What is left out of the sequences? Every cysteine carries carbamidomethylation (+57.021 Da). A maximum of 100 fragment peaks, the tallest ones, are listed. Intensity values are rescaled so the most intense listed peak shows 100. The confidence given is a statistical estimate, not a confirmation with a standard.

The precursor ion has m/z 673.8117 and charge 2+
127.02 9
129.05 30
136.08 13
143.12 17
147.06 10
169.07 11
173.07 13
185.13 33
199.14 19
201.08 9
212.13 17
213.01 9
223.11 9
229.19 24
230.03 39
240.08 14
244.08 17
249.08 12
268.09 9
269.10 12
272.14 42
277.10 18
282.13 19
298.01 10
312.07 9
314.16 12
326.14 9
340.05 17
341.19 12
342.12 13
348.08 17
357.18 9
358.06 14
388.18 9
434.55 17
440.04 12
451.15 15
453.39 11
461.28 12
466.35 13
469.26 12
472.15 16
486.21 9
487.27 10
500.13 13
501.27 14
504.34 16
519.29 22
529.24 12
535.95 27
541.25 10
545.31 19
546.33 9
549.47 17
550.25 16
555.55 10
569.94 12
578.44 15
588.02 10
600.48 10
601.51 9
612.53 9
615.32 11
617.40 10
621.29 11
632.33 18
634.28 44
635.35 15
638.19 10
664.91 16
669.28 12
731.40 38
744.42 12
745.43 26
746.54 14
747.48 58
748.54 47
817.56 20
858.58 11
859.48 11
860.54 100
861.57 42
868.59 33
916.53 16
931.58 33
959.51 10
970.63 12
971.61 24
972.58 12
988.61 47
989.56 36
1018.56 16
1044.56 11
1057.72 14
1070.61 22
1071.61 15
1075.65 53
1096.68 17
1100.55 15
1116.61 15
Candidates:
  IYAMHWGTDSR[+10.0083] (firm)
Modifications: a heavy SILAC label on R11
Chemical formula: C53[13C]6H85N13[15N]4O17S
Error: -1.8 ppm
Bond coverage: 7 of 10
Precursor neutral mass: 1345.609 Da
Order not fixed by the main ion series: I1-Y2, G7-D9
Interpreted peaks: {"immonium Y": 136.08, "y1": 185.13, "a2": 249.08, "y2": 272.14, "b2": 277.10, "b3": 348.08, "b4-H2O": 461.28, "y9++": 535.95, "y5": 545.31, "precursor-H2O++": 664.91, "y6": 731.40, "y7": 868.59, "y9": 1070.61, "y9 iso1": 1071.61, "b9": 1075.65}

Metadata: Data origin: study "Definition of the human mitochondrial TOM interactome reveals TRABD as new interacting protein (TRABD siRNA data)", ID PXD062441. Species: Homo sapiens. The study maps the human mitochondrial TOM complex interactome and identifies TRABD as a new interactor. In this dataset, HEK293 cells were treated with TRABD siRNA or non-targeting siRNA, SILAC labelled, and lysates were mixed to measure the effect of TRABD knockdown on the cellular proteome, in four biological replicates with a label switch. The peptides come from proteins digested with trypsin. Which instrument and fragmentation? Orbitrap Ascend and HCD. MS2 resolution: low (0.5 m/z tolerance).